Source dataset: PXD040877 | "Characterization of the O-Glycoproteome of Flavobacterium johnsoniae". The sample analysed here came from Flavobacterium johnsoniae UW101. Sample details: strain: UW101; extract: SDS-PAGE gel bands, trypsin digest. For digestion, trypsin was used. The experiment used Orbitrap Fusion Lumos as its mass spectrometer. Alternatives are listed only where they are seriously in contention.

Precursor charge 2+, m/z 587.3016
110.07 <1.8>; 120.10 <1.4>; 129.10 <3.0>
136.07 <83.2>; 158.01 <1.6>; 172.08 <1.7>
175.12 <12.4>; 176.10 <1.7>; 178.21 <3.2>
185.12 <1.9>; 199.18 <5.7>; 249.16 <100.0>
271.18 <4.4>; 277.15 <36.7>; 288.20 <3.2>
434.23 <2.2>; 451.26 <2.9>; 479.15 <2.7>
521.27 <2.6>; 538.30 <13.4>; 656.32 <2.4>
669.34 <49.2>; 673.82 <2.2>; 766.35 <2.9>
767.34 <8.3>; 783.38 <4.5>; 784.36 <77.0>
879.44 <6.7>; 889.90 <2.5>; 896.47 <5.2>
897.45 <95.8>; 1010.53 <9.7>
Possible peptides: {"YLLN(deam)MSYLR": "99%"}
Precursor error: -1.1 ppm; Explained intensity: 92%; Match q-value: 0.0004; Protein: SusC-like TonB-dependent receptor (Fjoh_4814, A5FAF5); Position in protein: 1016-1024; Organism: Flavobacterium johnsoniae; Neutral mass: 1172.589 Da; Order not fixed by the main ion series: none
Matched peaks:
249.16  a2+
897.45  y7+
136.07  imm(Y)
784.36  y6+
669.34  y5+
277.15  b2+
538.30  y4+
175.12  y1+
1010.53  y8+
767.34  y6-NH3+
879.44  y7-H2O+
271.18  y2-NH3+
288.20  y2+
451.26  y3+
766.35  y6-H2O+
521.27  y4-NH3+
434.23  y3-NH3+